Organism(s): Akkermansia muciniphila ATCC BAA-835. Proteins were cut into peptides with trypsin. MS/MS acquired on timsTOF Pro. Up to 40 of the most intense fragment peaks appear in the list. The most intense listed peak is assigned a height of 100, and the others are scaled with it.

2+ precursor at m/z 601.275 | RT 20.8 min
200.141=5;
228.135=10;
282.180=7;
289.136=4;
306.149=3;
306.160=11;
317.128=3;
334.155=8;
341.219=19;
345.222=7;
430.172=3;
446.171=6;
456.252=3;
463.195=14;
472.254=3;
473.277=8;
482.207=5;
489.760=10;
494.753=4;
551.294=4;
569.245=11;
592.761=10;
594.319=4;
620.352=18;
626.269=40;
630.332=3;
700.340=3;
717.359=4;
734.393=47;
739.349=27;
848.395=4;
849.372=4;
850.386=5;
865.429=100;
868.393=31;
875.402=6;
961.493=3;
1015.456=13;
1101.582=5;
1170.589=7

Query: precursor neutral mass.
From (m/z − 1.00728) × 2 we get 1200.535 Da.

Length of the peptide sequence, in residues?
Peptide length = 9 residues.

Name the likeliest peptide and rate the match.
WFEIGSC[+57.0215]FR
Conf.: very high

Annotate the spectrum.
{"306.160": "a2", "334.155": "b2", "463.195": "b3", "482.207": "y3", "569.245": "y4", "592.761": "precursor-NH3 2+", "626.269": "y5", "739.349": "y6", "850.386": "y7-H2O", "868.393": "y7", "1015.456": "y8"}